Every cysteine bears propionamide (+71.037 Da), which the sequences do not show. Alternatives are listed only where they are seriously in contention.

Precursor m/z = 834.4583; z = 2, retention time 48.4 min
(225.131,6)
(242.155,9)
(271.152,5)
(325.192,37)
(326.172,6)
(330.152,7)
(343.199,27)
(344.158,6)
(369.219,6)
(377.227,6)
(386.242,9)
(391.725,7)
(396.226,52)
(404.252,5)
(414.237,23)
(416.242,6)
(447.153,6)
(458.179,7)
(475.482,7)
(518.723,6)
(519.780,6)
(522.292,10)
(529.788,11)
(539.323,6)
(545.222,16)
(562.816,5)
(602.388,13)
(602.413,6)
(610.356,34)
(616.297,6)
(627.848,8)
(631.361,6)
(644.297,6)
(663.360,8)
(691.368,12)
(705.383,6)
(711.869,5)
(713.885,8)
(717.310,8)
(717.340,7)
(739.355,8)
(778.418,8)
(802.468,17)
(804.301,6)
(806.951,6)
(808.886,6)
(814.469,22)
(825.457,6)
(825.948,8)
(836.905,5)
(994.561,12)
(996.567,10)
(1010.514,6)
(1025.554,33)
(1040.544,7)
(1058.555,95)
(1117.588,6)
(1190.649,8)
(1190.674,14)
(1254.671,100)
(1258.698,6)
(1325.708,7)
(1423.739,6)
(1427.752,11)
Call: LQTAPVPM[+15.9949]PDLKN[+0.9840]VK
Assignment confidence: 70%
Could also be: LQTAPVP[+15.9949]MPDLKN[+0.9840]VK [20%]
The doubt is over which residue is modified.
Source protein: Microtubule-associated protein tau (MAPT, P10636)
Fragment assignments (best match): y11+ = 1254.671 | y9+ = 1058.555 | b4-H2O+ = 396.226 | b3-H2O+ = 325.192 | b6+ = 610.356 | b3+ = 343.199 | b4+ = 414.237 | y7+ = 814.469 | y11-CH4SO+ = 1190.674 | y5+ = 602.388 | y9-CH4SO+ = 994.561 | y9++ = 529.788 | b2+ = 242.155 | a4+ = 386.242 | y11++ = 627.848 | y13++ = 713.885 | y12++ = 663.360 | precursor-NH3++ = 825.948 | y9-H2O+ = 1040.544 | y12+ = 1325.708 | y12-CH4SO++ = 631.361 | precursor-H2O++ = 825.457 | b3-NH3+ = 326.172 | y13-NH3++ = 705.383 | b13++ = 711.869

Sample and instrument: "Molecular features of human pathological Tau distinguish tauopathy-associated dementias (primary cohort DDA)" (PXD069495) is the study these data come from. Origin (species): Homo sapiens. Sample conditions: material: cerebral cortex; clinical group: Alzheimer disease; extract: sarkosyl-insoluble fraction. Proteins were proteolysed with trypsin. Source instrument: timsTOF Pro.